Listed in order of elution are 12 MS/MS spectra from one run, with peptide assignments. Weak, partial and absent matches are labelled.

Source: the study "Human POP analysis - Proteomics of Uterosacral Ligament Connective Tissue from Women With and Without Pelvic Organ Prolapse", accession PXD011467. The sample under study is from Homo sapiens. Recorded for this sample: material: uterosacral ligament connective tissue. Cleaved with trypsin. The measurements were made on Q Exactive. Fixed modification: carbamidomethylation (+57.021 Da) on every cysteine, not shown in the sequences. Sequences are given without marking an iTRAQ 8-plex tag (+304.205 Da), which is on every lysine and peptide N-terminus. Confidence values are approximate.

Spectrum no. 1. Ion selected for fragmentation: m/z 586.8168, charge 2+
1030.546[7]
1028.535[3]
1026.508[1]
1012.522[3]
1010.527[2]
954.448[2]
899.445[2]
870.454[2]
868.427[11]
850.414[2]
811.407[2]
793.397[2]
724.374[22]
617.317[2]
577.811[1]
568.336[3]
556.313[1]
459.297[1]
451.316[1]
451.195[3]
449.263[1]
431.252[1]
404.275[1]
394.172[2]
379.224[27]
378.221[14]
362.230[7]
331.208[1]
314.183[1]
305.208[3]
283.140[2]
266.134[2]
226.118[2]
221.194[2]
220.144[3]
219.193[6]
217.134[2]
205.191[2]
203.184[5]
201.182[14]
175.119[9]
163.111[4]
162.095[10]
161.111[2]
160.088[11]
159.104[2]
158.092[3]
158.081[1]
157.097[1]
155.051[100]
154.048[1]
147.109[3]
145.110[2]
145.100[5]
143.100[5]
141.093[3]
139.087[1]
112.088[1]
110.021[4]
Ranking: {"GSE(-18.01)GPQGVR": "good"}
Precursor error: -5.3 ppm | Intensity explained: 17% | Protein's organism: Homo sapiens | Observed mass: 1171.619 Da
Fragment annotation:
175.119  y1 +R
331.208  y3 +GV
556.313  y5 +PQ
724.374  y7 +E(-18.01)G
811.407  y8 +S
362.230  b1 +G
449.263  b2 +S
617.317  b4 +E(-18.01)G
899.445  b7 +PQG
158.092  y1-NH3
314.183  y3-NH3
793.397  y8-H2O
431.252  b2-H2O
577.811  precursor-H2O++
112.088  R-NH3 immonium

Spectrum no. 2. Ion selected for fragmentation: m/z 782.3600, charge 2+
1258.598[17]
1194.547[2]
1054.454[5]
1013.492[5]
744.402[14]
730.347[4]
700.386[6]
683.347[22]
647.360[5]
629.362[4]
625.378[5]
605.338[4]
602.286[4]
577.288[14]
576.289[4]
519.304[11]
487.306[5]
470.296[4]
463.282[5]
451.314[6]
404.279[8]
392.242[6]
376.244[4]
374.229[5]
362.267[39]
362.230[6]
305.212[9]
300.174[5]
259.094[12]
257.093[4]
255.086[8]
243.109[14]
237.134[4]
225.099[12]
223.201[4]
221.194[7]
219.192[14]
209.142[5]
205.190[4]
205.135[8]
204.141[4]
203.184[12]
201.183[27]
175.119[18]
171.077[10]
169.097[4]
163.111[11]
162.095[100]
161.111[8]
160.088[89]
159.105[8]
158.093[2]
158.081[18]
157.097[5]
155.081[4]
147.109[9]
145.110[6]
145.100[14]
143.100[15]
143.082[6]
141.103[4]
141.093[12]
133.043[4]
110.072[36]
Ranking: {"VDQCSCPAVHS": "tentative"}
Observed mass: 1562.705 Da
Fragment annotation:
243.109  y2 +HS
404.279  b1 +V
519.304  b2 +D
647.360  b3 +Q
1054.454  b6 +CSC
225.099  y2-H2O
110.072  H immonium
133.043  C(cam) immonium
305.212  tag ion

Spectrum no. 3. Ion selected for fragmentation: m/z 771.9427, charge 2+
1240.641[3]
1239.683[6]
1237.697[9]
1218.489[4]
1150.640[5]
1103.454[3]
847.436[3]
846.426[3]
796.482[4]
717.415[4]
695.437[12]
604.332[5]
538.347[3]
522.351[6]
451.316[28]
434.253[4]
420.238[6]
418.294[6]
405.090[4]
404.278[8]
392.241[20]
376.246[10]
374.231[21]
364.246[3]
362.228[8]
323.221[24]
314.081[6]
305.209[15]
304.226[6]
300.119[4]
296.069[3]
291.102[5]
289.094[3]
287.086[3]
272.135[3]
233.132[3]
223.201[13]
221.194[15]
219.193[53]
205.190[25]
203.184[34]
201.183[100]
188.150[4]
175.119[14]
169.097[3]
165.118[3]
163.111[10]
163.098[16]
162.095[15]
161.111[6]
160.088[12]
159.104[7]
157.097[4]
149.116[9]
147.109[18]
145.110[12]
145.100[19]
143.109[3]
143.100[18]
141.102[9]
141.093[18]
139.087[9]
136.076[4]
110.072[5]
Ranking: {"SPAGETPFK via the M+1 peak": "tentative"}
Observed mass: 1541.871 Da (M+1 peak)
Fragment annotation:
451.316  y1 +K
695.437  y3 +PF
796.482  y4 +T
1150.640  y8
392.241  b1 +S
847.436  b6
364.246  a1
305.209  tag ion

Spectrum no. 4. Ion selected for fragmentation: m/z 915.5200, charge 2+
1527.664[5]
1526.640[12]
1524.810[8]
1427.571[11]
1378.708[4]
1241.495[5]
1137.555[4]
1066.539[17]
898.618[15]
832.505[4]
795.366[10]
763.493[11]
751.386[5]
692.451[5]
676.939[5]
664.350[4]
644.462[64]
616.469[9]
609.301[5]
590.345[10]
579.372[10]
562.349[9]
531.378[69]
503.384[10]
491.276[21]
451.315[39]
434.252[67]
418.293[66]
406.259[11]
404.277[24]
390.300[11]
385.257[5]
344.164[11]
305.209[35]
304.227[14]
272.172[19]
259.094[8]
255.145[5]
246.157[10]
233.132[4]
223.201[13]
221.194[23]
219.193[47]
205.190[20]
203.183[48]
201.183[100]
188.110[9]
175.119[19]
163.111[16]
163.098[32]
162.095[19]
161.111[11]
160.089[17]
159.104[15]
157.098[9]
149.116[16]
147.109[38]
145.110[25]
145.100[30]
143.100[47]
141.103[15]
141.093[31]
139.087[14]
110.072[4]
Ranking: {"EGPYTVDAIQK via the M+1 peak": "firm"}
Intensity explained: 19% | Protein's organism: Homo sapiens | Observed mass: 1829.025 Da (M+1 peak)
Fragment annotation:
451.315  y1 +K
579.372  y2 +Q
692.451  y3 +I
763.493  y4 +A
434.252  b1 +E
491.276  b2 +G
751.386  b4 +PY
1066.539  b7 +TVD
1137.555  b8 +A
1378.708  b10 +IQ
562.349  y2-NH3
406.259  a1
305.209  tag ion

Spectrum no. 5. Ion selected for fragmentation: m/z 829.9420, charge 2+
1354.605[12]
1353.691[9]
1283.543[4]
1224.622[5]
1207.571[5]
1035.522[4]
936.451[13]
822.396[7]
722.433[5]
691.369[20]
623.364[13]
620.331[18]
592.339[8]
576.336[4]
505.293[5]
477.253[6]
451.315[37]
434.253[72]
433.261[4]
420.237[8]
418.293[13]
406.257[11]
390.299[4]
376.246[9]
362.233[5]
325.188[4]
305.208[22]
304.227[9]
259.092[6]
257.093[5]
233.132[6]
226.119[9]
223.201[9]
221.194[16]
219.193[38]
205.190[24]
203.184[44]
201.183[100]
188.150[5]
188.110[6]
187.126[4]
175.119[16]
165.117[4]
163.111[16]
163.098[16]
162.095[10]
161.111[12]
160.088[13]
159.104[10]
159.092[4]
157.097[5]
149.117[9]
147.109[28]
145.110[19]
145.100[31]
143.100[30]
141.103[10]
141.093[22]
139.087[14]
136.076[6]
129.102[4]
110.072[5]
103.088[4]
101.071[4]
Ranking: {"EWAMNVGDK via the M+1 peak": "firm"}
Intensity explained: 24% | Protein's organism: Homo sapiens | Observed mass: 1657.869 Da (M+1 peak)
Fragment annotation:
451.315  y1 +K
623.364  y3 +GD
722.433  y4 +V
1224.622  y8
434.253  b1 +E
620.331  b2 +W
691.369  b3 +A
936.451  b5 +MN
1035.522  b6 +V
1207.571  b8 +GD
406.257  a1
592.339  a2
159.092  W immonium

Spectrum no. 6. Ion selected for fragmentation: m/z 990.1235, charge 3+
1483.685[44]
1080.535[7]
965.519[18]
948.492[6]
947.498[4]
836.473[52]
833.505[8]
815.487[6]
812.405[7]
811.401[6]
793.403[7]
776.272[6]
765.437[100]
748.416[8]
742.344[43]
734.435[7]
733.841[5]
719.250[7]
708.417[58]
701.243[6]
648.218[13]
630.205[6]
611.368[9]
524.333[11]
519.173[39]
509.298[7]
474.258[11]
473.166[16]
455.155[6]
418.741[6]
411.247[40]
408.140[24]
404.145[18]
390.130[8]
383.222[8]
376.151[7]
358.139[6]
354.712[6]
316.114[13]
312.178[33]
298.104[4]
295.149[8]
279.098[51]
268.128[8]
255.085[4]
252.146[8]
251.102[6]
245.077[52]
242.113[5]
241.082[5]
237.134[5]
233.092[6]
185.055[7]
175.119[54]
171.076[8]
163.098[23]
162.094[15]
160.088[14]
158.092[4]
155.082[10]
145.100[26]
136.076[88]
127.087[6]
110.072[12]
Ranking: unassigned
Observed mass: 2967.349 Da

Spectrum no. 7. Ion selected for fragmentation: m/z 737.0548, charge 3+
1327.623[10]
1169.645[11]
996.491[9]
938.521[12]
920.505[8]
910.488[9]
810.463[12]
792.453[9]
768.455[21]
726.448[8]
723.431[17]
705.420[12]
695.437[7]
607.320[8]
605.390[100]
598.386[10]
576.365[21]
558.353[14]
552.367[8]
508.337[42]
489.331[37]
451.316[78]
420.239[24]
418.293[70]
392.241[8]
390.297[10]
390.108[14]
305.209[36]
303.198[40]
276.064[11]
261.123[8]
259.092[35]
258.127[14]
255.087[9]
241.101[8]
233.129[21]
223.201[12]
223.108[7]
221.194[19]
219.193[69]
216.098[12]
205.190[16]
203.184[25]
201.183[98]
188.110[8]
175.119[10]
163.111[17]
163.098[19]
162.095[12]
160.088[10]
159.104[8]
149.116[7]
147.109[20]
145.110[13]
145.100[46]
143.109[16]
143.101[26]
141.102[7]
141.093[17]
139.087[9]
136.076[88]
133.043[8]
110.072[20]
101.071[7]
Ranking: {"IASFSQNCDIYPGK via the M+1 peak": "firm"}
Intensity explained: 52% | Protein's organism: Homo sapiens | Observed mass: 2208.143 Da (M+1 peak)
Fragment annotation:
451.316  y1 +K
508.337  y2 +G
605.390  y3 +P
303.198  y3++
768.455  y4 +Y
418.293  b1 +I
489.331  b2 +A
576.365  b3 +S
723.431  b4 +F
810.463  b5 +S
938.521  b6 +Q
1327.623  b9 +NCD
558.353  b3-H2O
705.420  b4-H2O
792.453  b5-H2O
920.505  b6-H2O
390.297  a1
695.437  a4
216.098  SQ internal
233.129  YP-CO internal
261.123  YP internal
276.064  CD internal
390.108  NCD internal
101.071  Q immonium
133.043  C(cam) immonium
136.076  Y immonium
305.209  tag ion

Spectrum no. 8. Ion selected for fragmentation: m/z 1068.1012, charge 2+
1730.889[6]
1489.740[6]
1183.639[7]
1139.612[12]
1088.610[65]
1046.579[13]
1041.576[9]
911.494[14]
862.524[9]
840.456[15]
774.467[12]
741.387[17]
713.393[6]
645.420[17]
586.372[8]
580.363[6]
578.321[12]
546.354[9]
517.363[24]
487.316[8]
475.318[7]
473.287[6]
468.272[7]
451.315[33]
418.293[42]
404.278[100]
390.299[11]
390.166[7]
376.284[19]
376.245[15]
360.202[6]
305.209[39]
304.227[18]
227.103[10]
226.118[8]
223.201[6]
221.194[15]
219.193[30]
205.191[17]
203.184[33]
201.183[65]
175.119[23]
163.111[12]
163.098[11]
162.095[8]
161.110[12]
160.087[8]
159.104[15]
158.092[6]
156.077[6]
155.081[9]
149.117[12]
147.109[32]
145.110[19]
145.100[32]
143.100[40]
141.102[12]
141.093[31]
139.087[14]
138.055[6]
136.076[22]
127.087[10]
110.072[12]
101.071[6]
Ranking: {"VIQGQTDPEYLLLGQR via the M+1 peak": "good"}
Intensity explained: 30% | Protein's organism: Homo sapiens | Observed mass: 2134.188 Da (M+1 peak)
Fragment annotation:
175.119  y1 +R
360.202  y3 +GQ
473.287  y4 +L
586.372  y5 +L
862.524  y7 +YL
1088.610  y9 +PE
1489.740  y13
1730.889  y15 +IQ
404.278  b1 +V
517.363  b2 +I
645.420  b3 +Q
1046.579  b7
158.092  y1-NH3
376.284  a1
390.166  PEY internal
101.071  Q immonium
136.076  Y immonium

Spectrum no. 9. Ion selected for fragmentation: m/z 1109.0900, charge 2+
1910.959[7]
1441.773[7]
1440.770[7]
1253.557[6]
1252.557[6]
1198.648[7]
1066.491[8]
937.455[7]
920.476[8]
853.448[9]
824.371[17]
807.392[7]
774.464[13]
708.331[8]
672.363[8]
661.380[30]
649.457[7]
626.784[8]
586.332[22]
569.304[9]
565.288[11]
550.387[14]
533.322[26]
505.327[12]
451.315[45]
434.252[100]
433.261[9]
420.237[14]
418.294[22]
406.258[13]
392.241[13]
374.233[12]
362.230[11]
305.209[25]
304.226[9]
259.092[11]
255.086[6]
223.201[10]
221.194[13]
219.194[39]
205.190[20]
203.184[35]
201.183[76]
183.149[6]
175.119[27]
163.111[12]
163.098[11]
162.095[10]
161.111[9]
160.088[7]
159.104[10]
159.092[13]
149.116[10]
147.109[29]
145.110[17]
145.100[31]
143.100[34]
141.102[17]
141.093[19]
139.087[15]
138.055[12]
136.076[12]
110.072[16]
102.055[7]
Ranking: {"EMSGDLEEGMLAVVK via the M+1 peak": "firm"}
Intensity explained: 25% | Protein's organism: Homo sapiens | Observed mass: 2216.165 Da (M+1 peak)
Fragment annotation:
451.315  y1 +K
550.387  y2 +V
649.457  y3 +V
434.252  b1 +E
565.288  b2 +M
824.371  b5 +SGD
937.455  b6 +L
1066.491  b7 +E
1252.557  b9 +EG
406.258  a1
102.055  E immonium
305.209  tag ion
1253.557  b9 13C

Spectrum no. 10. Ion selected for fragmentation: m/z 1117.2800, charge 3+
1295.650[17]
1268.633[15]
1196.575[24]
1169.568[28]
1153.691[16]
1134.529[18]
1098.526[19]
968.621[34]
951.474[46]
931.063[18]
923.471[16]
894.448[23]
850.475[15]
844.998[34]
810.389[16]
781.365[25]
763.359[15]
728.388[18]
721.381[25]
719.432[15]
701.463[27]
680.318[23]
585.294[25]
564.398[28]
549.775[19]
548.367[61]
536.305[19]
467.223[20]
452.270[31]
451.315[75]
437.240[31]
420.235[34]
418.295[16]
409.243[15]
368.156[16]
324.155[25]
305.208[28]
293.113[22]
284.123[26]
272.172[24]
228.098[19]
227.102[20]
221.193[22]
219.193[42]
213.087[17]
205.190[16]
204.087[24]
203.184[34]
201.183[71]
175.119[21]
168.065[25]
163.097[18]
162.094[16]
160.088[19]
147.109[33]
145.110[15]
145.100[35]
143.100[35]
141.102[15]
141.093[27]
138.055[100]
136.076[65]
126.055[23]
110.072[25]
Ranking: {"DMETIGFAVYEVPPELVGQPAVHLK via the M+2 peak": "firm"}
Intensity explained: 36% | Protein's organism: Homo sapiens | Observed mass: 3348.818 Da (M+2 peak)
Fragment annotation:
451.315  y1 +K
564.398  y2 +L
701.463  y3 +H
968.621  y6 +PAV
1153.691  y8 +GQ
844.998  y13++
420.235  b1 +D
680.318  b3 +ME
781.365  b4 +T
894.448  b5 +I
951.474  b6 +G
1098.526  b7 +F
1169.568  b8 +A
1268.633  b9 +V
763.359  b4-H2O
923.471  a6
324.155  PPE internal
536.305  PPELV internal
110.072  H immonium
136.076  Y immonium
305.208  tag ion

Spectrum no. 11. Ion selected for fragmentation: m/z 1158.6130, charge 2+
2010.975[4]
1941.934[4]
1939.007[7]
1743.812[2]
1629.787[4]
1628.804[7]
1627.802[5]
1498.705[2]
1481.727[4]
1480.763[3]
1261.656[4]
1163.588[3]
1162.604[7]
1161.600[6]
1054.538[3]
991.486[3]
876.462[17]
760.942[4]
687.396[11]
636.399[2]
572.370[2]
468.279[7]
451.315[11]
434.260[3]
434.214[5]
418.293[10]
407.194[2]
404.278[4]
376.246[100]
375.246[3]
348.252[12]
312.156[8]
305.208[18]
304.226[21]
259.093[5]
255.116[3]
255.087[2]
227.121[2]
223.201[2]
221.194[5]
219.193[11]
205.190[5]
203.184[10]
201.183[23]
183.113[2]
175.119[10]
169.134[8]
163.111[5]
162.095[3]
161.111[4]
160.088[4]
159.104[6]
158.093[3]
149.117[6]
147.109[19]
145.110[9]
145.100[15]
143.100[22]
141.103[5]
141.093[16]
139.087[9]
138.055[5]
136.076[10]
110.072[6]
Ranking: {"APVDFGYVGIDSILEQMR via the M+2 peak": "firm"}
Intensity explained: 39% | Protein's organism: Homo sapiens | Observed mass: 2315.211 Da (M+2 peak)
Fragment annotation:
175.119  y1 +R
434.214  y3 +QM
876.462  y7
991.486  y8 +D
1161.600  y10 +GI
1480.763  y13 +GYV
1627.802  y14 +F
376.246  b1 +A
572.370  b3 +PV
687.396  b4 +D
1054.538  b7 +FGY
158.093  y1-NH3
348.252  a1
312.156  PVD internal
136.076  Y immonium
1162.604  y10 13C
1628.804  y14 13C

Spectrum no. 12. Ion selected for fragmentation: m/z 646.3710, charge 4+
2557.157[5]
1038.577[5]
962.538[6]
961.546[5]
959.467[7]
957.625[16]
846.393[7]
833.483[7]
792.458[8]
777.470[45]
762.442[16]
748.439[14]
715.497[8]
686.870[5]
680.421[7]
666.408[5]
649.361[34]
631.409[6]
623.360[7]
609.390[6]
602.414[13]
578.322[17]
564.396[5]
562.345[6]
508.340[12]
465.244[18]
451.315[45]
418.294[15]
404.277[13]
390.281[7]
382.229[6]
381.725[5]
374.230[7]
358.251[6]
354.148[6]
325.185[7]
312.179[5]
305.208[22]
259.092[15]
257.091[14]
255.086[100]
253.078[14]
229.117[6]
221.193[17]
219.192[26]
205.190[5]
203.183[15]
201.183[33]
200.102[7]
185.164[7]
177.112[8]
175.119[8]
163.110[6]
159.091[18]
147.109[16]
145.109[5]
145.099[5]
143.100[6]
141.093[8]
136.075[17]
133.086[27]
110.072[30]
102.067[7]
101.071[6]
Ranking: {"CIALAQLLVEQNFPAIAIHR via the M+1 peak": "firm"}
Intensity explained: 24% | Protein's organism: Homo sapiens | Observed mass: 2581.455 Da (M+1 peak)
Fragment annotation:
175.119  y1 +R
312.179  y2 +H
609.390  y5 +IAI
680.421  y6 +A
777.470  y7 +P
1038.577  y9 +NF
465.244  b1 +C
578.322  b2 +I
649.361  b3 +A
762.442  b4 +L
833.483  b5 +A
961.546  b6 +Q
101.071  Q immonium
110.072  H immonium